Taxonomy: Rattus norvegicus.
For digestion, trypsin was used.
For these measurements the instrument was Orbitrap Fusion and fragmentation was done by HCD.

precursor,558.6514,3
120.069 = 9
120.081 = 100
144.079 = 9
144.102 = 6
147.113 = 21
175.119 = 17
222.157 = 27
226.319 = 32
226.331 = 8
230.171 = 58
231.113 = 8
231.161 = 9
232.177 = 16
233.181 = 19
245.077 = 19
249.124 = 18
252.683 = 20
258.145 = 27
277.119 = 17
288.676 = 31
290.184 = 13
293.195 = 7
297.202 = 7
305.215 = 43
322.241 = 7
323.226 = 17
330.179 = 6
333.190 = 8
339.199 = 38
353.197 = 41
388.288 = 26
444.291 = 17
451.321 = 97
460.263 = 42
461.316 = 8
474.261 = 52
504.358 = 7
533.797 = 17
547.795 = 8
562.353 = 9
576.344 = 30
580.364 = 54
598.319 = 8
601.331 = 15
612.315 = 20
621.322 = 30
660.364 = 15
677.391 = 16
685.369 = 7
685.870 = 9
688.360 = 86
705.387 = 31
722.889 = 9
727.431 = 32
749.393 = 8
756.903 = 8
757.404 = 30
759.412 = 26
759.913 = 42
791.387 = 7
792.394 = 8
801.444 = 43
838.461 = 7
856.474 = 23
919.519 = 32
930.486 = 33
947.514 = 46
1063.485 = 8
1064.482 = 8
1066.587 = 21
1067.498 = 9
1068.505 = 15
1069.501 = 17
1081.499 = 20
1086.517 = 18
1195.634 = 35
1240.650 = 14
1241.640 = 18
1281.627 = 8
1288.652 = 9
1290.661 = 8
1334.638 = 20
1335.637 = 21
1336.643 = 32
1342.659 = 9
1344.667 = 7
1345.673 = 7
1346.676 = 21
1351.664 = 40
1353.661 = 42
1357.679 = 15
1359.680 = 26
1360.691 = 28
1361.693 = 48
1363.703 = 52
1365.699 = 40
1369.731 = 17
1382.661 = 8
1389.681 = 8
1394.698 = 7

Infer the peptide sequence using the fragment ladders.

Neutral mass 1672.932 Da (precursor m/z 558.6514, 3+).

y-ion ladder, read starting at the C-terminus, from H2O plus a proton (19.018):
y1 451.321: +432.303 = K(+304.21)
y2 580.364: +129.043 = E
y3 727.431: +147.067 = F
y4 856.474: +129.043 = E
From: last y ion; to: whole peptide (MH+); difference: 817.47 = a stretch of undetermined residues

b ladder, starting at 1.007 for a proton, read from the N-terminus:
b1 461.316: +460.309 = R with the terminal +304.21
b2 576.344: +115.028 = D
b3 705.387: +129.043 = E
b5 947.514: +242.127 = a gap that fits E + L/I (order open)
Subtracting water and the last b ion from MH+: 708.42 = a stretch of undetermined residues

b 705.387 plus y 856.474 differs from the neutral mass plus two protons by 113.09 = L/I

Result: (tmtpro)-RDELEFEK(tmtpro), 1672.928 Da (calculated). These steps cannot tell L from I.

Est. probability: 0.99
Fragment matches: 120.08 -> immonium F, 231.16 -> b1²⁺, 288.68 -> b2²⁺, 305.22 -> tag ion, 353.20 -> b3²⁺, 451.32 -> y1, 461.32 -> b1, 474.26 -> b5²⁺, 547.80 -> b6²⁺, 562.35 -> y2-H2O, 576.34 -> b2, 580.36 -> y2, 612.32 -> b7²⁺, 677.39 -> a3, 688.36 -> b3-NH3, 705.39 -> b3, 727.43 -> y3, 801.44 -> b4-NH3, 838.46 -> y4-H2O, 856.47 -> y4, 919.52 -> a5, 930.49 -> b5-NH3, 947.51 -> b5